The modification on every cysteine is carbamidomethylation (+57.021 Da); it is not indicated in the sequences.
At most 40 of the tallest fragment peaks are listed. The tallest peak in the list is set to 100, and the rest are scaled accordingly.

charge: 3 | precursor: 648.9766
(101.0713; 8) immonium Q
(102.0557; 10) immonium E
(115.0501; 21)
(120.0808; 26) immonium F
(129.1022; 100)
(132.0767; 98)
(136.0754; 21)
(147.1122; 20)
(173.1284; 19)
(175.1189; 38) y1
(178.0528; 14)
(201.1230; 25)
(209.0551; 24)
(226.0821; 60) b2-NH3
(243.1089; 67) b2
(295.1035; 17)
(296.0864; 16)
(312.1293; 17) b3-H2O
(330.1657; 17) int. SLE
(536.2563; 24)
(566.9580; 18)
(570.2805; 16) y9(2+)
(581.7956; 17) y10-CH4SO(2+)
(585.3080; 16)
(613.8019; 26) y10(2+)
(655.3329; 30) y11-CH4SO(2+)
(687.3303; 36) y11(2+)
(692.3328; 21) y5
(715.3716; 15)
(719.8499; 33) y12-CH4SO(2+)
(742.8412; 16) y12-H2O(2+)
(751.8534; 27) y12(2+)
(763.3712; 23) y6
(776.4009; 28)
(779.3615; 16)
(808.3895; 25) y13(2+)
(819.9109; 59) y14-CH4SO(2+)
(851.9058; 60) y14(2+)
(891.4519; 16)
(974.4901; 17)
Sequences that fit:
  NQSLEFSTM[Oxidation]KAEMKER (90%)
  NQSLEFSTMKAEM[Oxidation]KER (5%)
The doubt is over which residue is modified.
Modifications: oxidation on M9 | Chemical formula: C80H133N23O29S2 | Calculated monoisotopic mass: 1943.9081 Da | Explained intensity: 55% | Measured neutral mass: 1943.908 Da | Stretches of unproven order: N1-Q2, T8-K10, E12-E15

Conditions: Species of origin: Homo sapiens. Protease for the digest: trypsin. Precursor fragmentation: HCD.